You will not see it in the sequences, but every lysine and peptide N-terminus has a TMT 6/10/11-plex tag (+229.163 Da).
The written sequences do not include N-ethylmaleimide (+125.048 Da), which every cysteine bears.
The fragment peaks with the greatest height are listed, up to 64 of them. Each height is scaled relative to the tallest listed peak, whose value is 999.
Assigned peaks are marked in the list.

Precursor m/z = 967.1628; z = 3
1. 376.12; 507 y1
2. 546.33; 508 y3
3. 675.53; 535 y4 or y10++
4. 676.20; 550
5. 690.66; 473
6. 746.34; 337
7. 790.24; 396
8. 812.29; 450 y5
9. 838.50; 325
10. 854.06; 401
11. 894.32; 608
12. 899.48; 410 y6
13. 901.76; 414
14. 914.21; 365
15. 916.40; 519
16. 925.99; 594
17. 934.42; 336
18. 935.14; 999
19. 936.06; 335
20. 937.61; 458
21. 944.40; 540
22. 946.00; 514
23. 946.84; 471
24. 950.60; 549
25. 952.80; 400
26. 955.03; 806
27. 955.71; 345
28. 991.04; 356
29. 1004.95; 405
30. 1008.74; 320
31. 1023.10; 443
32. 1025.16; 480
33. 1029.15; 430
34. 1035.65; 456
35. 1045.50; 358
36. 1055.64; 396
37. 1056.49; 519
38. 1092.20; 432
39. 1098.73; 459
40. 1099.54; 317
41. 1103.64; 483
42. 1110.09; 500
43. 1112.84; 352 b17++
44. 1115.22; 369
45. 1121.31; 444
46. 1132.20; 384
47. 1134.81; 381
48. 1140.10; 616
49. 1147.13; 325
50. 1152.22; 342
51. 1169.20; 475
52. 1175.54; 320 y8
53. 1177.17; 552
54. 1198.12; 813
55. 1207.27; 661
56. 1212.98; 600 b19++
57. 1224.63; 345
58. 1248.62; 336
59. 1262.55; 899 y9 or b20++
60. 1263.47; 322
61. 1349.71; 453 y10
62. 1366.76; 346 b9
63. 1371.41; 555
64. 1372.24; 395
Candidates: {"YLALESMCTLASSEFSHEAVK": 0.99}
Modified residues: only the fixed ones; Elemental formula: C123[13C]8H205N27[15N]2O40S2; Error: +4.0 ppm; Share of listed intensity explained: 18%; Bonds covered: 9 of 20; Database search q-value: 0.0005; Measured neutral mass: 2898.467 Da; Residues whose order the peaks leave open: Y1-T9, L10-A11, E14-F15

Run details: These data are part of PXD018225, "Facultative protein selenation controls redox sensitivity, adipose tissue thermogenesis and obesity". organism=Mus musculus. Digested with trypsin. Which instrument and fragmentation? LTQ Orbitrap Velos and CID. The fragment scans are low resolution (about ±0.5 m/z).